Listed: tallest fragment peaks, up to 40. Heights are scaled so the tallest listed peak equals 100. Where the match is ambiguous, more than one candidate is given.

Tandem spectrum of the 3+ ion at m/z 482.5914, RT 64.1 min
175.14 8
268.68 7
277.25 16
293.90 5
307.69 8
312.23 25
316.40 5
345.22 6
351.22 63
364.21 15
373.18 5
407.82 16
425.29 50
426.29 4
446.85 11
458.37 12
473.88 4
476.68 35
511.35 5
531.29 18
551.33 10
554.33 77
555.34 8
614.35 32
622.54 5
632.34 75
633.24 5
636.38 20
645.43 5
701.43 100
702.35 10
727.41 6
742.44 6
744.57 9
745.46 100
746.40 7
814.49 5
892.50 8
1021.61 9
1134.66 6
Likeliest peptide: [+229.1629]-N[+0.9840]GETLFELHR
Match probability: 0.99
Alternative assignments: none in contention
Precursor error: +0.7 ppm | Explained intensity: 92% | Cleavages seen: 8 of 9 | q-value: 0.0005 | Protein match: Serine protease FAM111A (FAM111A, Q96PZ2) | Species: Homo sapiens | Stretches of unproven order: G2-E3
Fragment annotation:
mz,ion
701.43,y5
745.46,b5
554.33,y4
632.34,b4
351.22,y5^2+
425.29,y3
476.68,prec-18^3+
614.35,b4-18
312.23,y2
636.38,b9^2+
531.29,b3
407.82,y6^2+
364.21,b5-18^2+
458.37,y7^2+
446.85,b6^2+
702.35,y5 M+1
551.33,y9^2+
1021.61,b7
175.14,y1
892.50,b6
555.34,y4 M+1
746.40,b5 M+1
727.41,b5-18
345.22,b1
1134.66,b8
373.18,b5^2+
633.24,b4 M+1
814.49,y6
511.35,b7^2+
426.29,y3 M+1

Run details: The analysed material came from Homo sapiens. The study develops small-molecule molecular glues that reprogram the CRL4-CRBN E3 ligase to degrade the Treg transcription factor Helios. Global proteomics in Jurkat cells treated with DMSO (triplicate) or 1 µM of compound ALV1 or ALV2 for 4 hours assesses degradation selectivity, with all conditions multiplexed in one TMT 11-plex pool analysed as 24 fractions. Experimental condition: run type: fraction series; strain: Jurkat; material: cells; health: T-cell acute lymphoblastic leukemia cell line; time: 4 hours; tmt channels: vehicle (DMSO) x3, ALV1 1 µM, ALV2 1 µM; fraction: 15. Proteins were proteolysed with trypsin. Fragmentation was carried out by CID, with Orbitrap Fusion Lumos as the instrument. The fragment scans are low resolution (about ±0.5 m/z).